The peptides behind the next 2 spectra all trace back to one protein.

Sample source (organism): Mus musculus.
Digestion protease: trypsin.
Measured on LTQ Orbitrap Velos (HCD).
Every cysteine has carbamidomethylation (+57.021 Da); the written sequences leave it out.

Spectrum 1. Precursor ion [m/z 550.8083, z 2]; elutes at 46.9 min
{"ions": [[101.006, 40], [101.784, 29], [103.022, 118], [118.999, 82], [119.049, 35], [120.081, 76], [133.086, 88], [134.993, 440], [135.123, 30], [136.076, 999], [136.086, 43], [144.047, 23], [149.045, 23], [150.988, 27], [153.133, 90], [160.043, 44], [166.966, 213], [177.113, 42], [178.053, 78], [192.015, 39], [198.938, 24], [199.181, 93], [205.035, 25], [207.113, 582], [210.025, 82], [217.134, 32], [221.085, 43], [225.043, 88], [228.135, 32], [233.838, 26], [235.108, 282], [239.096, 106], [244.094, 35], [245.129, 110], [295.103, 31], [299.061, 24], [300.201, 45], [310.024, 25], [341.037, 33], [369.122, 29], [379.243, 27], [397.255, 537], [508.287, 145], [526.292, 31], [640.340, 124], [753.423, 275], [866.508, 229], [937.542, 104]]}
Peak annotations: 153.133 y1, 300.201 y2, 397.255 y3, 526.292 y4, 640.340 y5, 753.423 y6, 866.508 y7, 937.542 y8, 235.108 b2, 135.123 y1-H2O, 379.243 y3-H2O, 508.287 y4-H2O, 207.113 a2, 217.134 internal PF-CO, 228.135 internal LN, 244.094 internal NE, 245.129 internal PF, 120.081 imm(F), 136.076 imm(Y)
Peptide call: YAILNEPFK[Label:13C(6)]
Chance of being right: 99%

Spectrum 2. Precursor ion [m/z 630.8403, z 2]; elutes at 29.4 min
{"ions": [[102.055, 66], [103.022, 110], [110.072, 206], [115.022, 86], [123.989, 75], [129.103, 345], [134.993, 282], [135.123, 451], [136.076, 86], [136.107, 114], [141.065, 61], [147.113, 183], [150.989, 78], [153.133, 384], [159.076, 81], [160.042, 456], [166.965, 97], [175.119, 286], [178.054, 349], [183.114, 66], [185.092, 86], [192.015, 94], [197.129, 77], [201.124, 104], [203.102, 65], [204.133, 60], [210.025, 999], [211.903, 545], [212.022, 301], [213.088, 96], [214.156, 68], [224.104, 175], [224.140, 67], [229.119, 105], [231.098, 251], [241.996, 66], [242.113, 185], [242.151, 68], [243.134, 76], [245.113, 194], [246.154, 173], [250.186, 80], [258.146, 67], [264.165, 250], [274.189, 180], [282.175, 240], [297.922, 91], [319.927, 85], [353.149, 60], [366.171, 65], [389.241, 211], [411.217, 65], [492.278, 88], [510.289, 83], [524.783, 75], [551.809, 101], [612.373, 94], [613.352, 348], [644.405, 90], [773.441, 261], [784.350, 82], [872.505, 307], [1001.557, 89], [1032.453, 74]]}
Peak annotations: 153.133 y1, 282.175 y2, 411.217 y3, 510.289 y4, 644.405 y5, 773.441 y6, 872.505 y7, 1001.557 y8, 551.809 y9²⁺, 159.076 b2, 135.123 y1-H2O, 136.107 y1-NH3, 264.165 y2-H2O, 492.278 y4-H2O, 141.065 b2-H2O, 242.113 b3-H2O, 102.055 imm(E)
Peptide call: GTTEVEK[Label:13C(6)]VEEK[Label:13C(6)]
Chance of being right: 99%

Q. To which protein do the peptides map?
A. Chromodomain-helicase-DNA-binding protein 4 (Chd4, Q6PDQ2).